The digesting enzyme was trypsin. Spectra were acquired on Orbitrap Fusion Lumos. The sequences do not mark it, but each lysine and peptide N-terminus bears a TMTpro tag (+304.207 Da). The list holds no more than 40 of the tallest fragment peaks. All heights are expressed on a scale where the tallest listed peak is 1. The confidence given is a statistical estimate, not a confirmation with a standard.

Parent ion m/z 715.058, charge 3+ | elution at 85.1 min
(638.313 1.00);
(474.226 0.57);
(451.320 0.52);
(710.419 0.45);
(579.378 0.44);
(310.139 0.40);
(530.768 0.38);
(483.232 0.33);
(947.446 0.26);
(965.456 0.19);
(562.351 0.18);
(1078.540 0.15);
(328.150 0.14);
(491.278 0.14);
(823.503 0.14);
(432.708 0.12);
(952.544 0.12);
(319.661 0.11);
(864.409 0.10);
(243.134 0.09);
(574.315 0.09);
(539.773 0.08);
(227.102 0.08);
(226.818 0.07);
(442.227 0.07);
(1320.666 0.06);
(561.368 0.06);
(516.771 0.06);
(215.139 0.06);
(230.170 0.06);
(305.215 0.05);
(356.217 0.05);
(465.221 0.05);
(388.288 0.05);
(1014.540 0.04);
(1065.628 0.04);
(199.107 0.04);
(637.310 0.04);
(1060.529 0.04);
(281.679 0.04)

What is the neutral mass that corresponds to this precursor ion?
From (m/z − 1.00728) × 3 we get 2142.152 Da.

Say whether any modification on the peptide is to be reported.
Yes, the following: oxidation on M3.

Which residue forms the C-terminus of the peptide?
The residue is lysine (K).

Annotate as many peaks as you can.
451.32  y_1
579.38  y_2
710.42  y_3
823.50  y_4
952.54  y_5
1065.63  y_6
491.28  b_2
638.31  b_3
864.41  b_5
965.46  b_6
1078.54  b_7
1320.67  b_9
561.37  y_2-H2O
562.35  y_2-NH3
281.68  y_2-NH3++
574.32  b_3-CH4SO
947.45  b_6-H2O
1014.54  b_7-CH4SO
1060.53  b_7-H2O
199.11  int PE-CO
215.14  int TL
227.10  int PE
243.13  int LE
310.14  int PET-H2O
328.15  int PET
356.22  int LLE
305.22  cleaved tag

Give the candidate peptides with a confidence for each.
GEM(ox)PETLLEIMQK
Probability: 0.99

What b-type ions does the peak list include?
b2, b3, b5, b6, b7 and b9.

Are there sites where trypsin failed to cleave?
No site was missed.